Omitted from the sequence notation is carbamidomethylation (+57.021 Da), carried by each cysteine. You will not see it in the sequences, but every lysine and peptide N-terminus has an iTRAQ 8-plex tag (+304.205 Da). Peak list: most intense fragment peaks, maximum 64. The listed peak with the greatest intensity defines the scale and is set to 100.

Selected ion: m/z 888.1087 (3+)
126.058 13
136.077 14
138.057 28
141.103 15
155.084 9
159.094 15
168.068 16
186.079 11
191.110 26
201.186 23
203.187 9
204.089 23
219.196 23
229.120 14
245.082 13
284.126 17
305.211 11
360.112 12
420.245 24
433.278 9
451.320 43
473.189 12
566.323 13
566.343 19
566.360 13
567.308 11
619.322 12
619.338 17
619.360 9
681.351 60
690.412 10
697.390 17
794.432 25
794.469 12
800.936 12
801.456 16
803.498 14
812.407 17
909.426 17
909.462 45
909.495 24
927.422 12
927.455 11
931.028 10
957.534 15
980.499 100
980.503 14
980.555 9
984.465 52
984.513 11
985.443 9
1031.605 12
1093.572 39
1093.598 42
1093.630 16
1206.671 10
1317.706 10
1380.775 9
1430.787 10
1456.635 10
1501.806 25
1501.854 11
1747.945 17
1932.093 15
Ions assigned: y1 451.320 | y2 566.343 | y3 697.390 | y4 812.407 | y5 927.455 | y6 984.465 | y10 1456.635 | b1 420.245 | b2 567.308 | b3 681.351 | b4 794.432 | b5 909.462 | b6 980.499 | b7 1093.572 | b8 1206.671 | y5-H2O 909.426 | int. ID 229.120 | int. LDED 473.189 | intact tag 305.211
ID: DFNIDALLDEDLGDDMDK
ID confidence: secure, 99%
Modified residues: only the fixed ones
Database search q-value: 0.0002
Protein: CRAL-TRIO domain-containing protein (Ahy_A03g015855, A0A445E1M2)
Observed mass: 2661.304 Da
Order not fixed by the main ion series: D9-L12

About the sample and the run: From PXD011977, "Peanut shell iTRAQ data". Organism of origin: Arachis hypogaea. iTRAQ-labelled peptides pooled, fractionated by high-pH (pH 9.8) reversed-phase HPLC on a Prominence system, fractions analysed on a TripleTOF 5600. Proteolysis was carried out with trypsin. Data acquired on TripleTOF 5600.